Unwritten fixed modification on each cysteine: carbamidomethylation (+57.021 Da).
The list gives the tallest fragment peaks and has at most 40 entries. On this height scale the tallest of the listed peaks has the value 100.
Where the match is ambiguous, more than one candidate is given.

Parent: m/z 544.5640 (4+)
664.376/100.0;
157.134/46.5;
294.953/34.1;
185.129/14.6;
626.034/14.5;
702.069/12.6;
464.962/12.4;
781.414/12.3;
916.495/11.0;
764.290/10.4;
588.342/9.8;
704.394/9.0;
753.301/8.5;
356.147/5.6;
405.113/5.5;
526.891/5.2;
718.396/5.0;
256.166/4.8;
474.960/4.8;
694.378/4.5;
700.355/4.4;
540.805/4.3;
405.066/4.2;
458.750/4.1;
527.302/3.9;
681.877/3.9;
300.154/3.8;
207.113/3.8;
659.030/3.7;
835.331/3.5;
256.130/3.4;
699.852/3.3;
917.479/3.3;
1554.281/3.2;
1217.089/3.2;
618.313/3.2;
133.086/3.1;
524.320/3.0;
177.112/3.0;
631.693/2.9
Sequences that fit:
#1 ALDLNLKHQILPKEQWTK, 90%
Modified residues: none | Chemical formula: C100H163N27O27 | Share of listed intensity explained: 56% | Bond coverage: 6 of 17 | Protein: Cytochrome b-c1 complex subunit 7 (UQCRB, P14927) | Protein positions: 66-83 | Species: Homo sapiens
Peak annotations: a2 (157.134) | b2 (185.129) | b3 (300.154) | y7^2+ (458.750) | y14^3+ (588.342) | y15^3+ (626.034) | y16^3+ (664.376) | y17^3+ (702.069) | y11^2+ (704.394) | y7 (916.495)

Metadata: The biological material was derived from Homo sapiens. Proteolytic enzyme: trypsin. The spectra were recorded with HCD fragmentation.